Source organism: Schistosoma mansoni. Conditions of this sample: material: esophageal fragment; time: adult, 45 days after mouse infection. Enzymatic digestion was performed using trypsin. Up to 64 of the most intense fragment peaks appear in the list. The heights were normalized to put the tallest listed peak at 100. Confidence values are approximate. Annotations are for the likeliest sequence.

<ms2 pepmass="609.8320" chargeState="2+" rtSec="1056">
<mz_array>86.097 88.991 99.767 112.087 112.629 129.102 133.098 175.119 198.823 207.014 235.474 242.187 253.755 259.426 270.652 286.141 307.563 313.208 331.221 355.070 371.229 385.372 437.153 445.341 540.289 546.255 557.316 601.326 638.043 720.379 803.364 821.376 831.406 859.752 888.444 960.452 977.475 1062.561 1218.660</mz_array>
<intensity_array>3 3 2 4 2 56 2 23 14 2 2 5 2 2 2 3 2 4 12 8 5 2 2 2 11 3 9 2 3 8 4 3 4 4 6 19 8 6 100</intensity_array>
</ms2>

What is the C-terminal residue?
Arginine, symbol R.

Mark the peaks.
175.12 (y1+ +R), 331.22 (y2+ +R), 557.32 (y4+ +PE), 720.38 (y5+ +Y), 977.48 (y7+ +EQ), 242.19 (b2+ +LK), 371.23 (b3+ +E), 888.44 (b7+), 313.21 (y2-H2O+), 540.29 (y4-NH3+), 831.41 (y6-NH3+), 960.45 (y7-NH3+), 601.33 (precursor-NH3++), 1218.66 (precursor+), 86.10 (Imm-L/I), 112.09 (Imm-R-NH3)

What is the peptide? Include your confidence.
LKEQYPERR
Chance of being right: 0.99
Other contenders: none

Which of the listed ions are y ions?
y1, y2, y4, y5 and y7.

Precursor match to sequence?
The calculated m/z is 609.8331, so the error is -1.8 ppm.

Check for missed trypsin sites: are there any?
Missed cleavages: 2; C-terminal to K2 and R8.